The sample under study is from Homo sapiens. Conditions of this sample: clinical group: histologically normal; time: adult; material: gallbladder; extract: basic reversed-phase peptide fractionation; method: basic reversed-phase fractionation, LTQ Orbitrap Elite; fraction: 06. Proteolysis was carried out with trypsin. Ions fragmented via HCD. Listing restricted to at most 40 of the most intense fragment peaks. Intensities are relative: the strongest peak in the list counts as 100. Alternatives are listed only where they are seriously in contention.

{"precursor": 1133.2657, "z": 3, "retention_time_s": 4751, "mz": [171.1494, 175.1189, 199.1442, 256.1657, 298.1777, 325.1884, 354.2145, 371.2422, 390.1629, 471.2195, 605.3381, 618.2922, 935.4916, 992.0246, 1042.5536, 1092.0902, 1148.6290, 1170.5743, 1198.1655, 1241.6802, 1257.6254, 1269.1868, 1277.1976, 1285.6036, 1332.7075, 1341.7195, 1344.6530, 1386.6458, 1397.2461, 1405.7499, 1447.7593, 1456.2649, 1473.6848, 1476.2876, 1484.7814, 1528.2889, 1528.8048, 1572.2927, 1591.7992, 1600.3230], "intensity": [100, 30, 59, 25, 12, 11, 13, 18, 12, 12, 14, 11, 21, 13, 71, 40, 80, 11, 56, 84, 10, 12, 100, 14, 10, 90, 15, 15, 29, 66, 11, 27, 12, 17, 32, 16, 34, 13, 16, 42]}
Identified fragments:
1277.1976,y24²⁺
171.1494,a2
1341.7195,y25²⁺
1241.6802,y23²⁺
1148.6290,y21²⁺
1042.5536,y19²⁺
1405.7499,y26²⁺
199.1442,b2
1198.1655,y22²⁺
1600.3230,y31²⁺
1092.0902,y20²⁺
1528.8048,b16
1484.7814,y28²⁺
175.1189,y1
1456.2649,y27²⁺
256.1657,b3
935.4916,y17²⁺
371.2422,y3
1476.2876,y28-NH3²⁺
1528.2889,y29²⁺
1591.7992,y31-NH3²⁺
1344.6530,y13
605.3381,y5
354.2145,y3-NH3
992.0246,y18²⁺
325.1884,b4-H2O
1447.7593,y27-NH3²⁺
1257.6254,y12
1332.7075,y25-H2O²⁺
Proposed sequence: VVGSSGTQEASVLVTIQQRLSGSHSQGVAYPVR, confident, 99%
Chemical formula: C145H241N45O49
Monoisotopic mass: 3396.7750 Da
Error: +0.1 ppm
Matched intensity: 88%
Bond coverage: 20 of 32
Source protein: Basement membrane-specific heparan sulfate proteoglycan core protein (HSPG2, P98160)
Protein positions: 2505-2537